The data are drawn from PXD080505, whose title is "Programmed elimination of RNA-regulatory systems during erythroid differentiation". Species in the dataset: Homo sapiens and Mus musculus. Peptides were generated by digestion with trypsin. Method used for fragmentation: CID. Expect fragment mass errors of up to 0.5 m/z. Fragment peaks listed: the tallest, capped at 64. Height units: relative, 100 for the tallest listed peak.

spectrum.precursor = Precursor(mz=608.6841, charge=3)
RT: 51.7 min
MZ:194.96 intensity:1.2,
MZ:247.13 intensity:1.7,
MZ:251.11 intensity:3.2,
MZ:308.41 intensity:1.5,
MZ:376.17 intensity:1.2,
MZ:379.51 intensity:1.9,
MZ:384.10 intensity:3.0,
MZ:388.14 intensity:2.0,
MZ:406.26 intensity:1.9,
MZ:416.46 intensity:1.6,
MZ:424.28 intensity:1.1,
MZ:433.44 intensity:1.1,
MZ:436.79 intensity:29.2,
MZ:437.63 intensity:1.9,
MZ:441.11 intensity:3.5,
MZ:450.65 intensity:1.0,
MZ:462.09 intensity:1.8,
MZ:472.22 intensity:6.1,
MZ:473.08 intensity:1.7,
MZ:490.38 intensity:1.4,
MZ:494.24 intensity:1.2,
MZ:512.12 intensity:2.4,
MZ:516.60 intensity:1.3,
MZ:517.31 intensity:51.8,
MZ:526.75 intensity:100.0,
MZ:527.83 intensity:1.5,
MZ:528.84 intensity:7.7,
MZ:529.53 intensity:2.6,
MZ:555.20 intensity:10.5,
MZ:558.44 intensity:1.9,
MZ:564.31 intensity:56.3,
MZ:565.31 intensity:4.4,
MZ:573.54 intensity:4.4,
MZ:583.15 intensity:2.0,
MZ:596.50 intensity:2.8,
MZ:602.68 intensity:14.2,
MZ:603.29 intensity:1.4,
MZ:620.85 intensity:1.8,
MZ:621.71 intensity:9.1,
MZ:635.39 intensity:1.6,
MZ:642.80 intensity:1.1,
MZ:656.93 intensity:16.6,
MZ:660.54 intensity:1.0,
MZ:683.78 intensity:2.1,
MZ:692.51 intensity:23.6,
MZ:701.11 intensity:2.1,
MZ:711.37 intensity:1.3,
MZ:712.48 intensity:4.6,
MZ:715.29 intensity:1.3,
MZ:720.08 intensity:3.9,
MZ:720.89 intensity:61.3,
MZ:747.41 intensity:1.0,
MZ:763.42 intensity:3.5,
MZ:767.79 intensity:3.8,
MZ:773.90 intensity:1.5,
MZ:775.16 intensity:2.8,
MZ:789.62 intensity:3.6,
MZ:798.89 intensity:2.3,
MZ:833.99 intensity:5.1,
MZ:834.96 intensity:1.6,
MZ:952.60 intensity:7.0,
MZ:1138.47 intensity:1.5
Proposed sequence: [TMT6plex]-K[TMT6plex]VADALANAAGHLD
Conf.: 0.99
Mods: a TMT 6/10/11-plex tag on the N-terminus and a TMT 6/10/11-plex tag on K1
Calculated mass: 1823.0307 Da
Matched intensity: 70%
Cleavages seen: 9 of 13
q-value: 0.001
Precursor neutral mass: 1823.030 Da
Cleavage: one end was not made by the enzyme
Order not fixed by the main ion series: K1-D4, L13-D14
Annotated peaks: 384.10 -> y3, 512.12 -> y5, 952.60 -> y10, 436.79 -> b4^2, 472.22 -> b5^2, 528.84 -> b6^2, 564.31 -> b7^2, 621.71 -> b8^2, 656.93 -> b9^2, 692.51 -> b10^2, 720.89 -> b11^2, 789.62 -> b12^2, 526.75 -> b12^3, 555.20 -> b7-H2O^2, 602.68 -> precursor-H2O^3